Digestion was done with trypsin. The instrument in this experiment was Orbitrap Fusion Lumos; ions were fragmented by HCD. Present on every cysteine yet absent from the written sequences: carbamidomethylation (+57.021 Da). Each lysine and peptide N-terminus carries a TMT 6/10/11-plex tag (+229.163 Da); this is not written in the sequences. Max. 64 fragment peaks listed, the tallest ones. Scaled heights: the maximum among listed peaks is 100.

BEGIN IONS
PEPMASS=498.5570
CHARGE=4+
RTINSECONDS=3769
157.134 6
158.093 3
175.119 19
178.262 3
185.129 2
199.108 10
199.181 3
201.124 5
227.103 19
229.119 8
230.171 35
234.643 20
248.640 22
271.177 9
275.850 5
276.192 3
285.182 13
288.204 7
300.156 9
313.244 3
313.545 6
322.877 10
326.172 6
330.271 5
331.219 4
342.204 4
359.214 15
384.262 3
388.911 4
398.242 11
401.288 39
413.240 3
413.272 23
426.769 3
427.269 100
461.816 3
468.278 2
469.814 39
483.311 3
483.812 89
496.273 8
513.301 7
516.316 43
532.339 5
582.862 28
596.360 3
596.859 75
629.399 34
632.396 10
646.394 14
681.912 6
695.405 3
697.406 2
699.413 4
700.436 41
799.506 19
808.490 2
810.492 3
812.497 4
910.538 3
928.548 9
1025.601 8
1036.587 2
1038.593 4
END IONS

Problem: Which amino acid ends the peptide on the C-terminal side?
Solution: Residue: arginine (R).

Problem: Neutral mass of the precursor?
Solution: Take the m/z, subtract 1.00728, multiply what remains by 4, and you get 1990.199 Da.

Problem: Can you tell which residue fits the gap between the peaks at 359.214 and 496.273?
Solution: The step is 137.059; histidine (H) has residue mass 137.059 and matches it.

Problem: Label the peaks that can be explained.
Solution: 175.119 = y1 +R, 288.204 = y2 +L, 401.288 = y3 +L, 516.316 = y4 +D, 629.399 = y5 +L, 700.436 = y6 +A, 799.506 = y7 +V, 928.548 = y8 +E, 1025.601 = y9 +P, 513.301 = y9++, 359.214 = b1 +E, 496.273 = b2 +H, 248.640 = b2++, 427.269 = b3++ +K, 285.182 = b3+++, 483.812 = b4++ +L, 322.877 = b4+++, 532.339 = b5++ +P, 596.859 = b6++ +E, 398.242 = b6+++, 646.394 = b7++ +V, 681.912 = b8++ +A, 158.093 = y1-NH3, 271.177 = y2-NH3, 384.262 = y3-NH3, 910.538 = y8-H2O, 808.490 = y12-NH3++, 331.219 = a1, 468.278 = a2, 157.134 = int AL-CO, 185.129 = int AL, 199.108 = int PE-CO, 201.124 = int EV-CO, 227.103 = int PE, 229.119 = int EV, 300.156 = int EVA, 326.172 = int PEV, 342.204 = int LDL, 413.240 = int EVAL, 230.171 = whole tag

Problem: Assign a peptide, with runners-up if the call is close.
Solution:
* EHKLPEVALDLLR: 99%

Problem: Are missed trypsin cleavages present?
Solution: 1 (after K3).